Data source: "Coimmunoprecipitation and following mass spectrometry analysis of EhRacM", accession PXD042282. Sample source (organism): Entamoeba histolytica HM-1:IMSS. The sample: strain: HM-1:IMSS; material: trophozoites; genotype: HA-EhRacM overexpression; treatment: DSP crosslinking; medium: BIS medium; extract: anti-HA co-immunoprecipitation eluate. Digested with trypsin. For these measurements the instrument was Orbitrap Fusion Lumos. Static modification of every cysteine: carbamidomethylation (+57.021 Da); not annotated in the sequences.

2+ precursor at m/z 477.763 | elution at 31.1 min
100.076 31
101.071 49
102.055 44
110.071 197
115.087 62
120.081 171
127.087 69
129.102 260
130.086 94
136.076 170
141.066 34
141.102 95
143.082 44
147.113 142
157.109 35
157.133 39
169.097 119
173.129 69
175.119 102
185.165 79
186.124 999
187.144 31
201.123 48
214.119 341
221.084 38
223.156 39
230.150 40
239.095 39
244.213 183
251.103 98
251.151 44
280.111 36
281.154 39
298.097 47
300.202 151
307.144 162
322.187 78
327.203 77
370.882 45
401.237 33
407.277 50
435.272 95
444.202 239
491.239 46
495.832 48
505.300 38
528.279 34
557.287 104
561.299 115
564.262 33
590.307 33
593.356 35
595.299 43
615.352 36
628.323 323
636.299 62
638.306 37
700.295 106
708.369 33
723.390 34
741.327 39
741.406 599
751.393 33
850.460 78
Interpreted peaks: 147.113 is y1, 307.144 is y2, 444.202 is y3, 557.287 is y4, 628.323 is y5, 741.406 is y6, 214.119 is b2, 327.203 is b3, 129.102 is y1-18, 130.086 is y1-17, 186.124 is a2, 223.156 is internal LH-28, 251.151 is internal LH, 298.097 is internal HC, 322.187 is internal ALH, 435.272 is internal IALH, 110.071 is H immonium
Potential peptides: {"NVIALHCK": 0.99}
Monoisotopic mass: 953.5117 Da | Intensity explained: 57% | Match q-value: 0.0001